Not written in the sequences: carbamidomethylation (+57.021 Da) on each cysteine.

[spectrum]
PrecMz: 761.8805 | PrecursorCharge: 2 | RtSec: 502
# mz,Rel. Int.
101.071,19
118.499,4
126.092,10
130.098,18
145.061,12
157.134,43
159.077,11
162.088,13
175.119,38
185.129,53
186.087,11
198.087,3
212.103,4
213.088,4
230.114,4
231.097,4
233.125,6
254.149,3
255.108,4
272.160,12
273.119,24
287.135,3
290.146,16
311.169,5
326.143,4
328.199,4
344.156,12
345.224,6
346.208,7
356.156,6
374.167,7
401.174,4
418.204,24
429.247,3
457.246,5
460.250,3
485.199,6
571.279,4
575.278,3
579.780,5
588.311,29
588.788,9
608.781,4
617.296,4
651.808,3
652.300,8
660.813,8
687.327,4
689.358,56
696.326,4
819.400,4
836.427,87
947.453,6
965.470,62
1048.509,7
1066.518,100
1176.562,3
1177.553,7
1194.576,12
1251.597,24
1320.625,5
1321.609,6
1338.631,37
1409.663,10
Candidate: IASGQTEFTK(ac)QDR
ID confidence: very strong
Chemical formula: C64H103N19O24
Precursor mass error: +2.7 ppm
Matched intensity: 88%
Backbone bonds with an ion: 12 of 12
Protein's organism: Streptomyces coelicolor
Measured neutral mass: 1521.746 Da
Peak labels: 175.119 y(1)+; 290.146 y(2)+; 418.204 y(3)+; 588.311 y(4)+; 689.358 y(5)+; 836.427 y(6)+; 965.470 y(7)+; 1066.518 y(8)+; 1194.576 y(9)+; 1251.597 y(10)+; 1338.631 y(11)+; 1409.663 y(12)+; 185.129 b(2)+; 272.160 b(3)+; 457.246 b(5)+; 687.327 b(7)+; 273.119 y(2)-NH3+; 401.174 y(3)-NH3+; 571.279 y(4)-NH3+; 819.400 y(6)-NH3+; 947.453 y(7)-H2O+; 1048.509 y(8)-H2O+; 1176.562 y(9)-H2O+; 1177.553 y(9)-NH3+; 588.788 y(9)-H2O++; 617.296 y(10)-H2O++; 1320.625 y(11)-H2O+; 1321.609 y(11)-NH3+; 660.813 y(11)-H2O++; 696.326 y(12)-H2O++; 254.149 b(3)-H2O+; 311.169 b(4)-H2O+; 157.134 a(2)+; 429.247 a(5)+; 145.061 internal SG; 159.077 internal AS; 186.087 internal GQ; 212.103 internal QT-H2O; 213.088 internal TE-H2O; 230.114 internal QT; 231.097 internal TE; 287.135 internal GQT; 344.156 internal ASGQ; 374.167 internal SGQT; 101.071 imm Q; 126.092 imm K(ac)-NH3

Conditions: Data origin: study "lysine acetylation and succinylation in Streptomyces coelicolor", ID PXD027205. The biological source of the sample is Streptomyces coelicolor. Experimental condition: strain: M145; material: mycelium cells; medium: TSB with 50 mM glucose; time: log phase, 2 days. The digestion used trypsin. The spectra come from Q Exactive HF-X, and fragmentation was by HCD.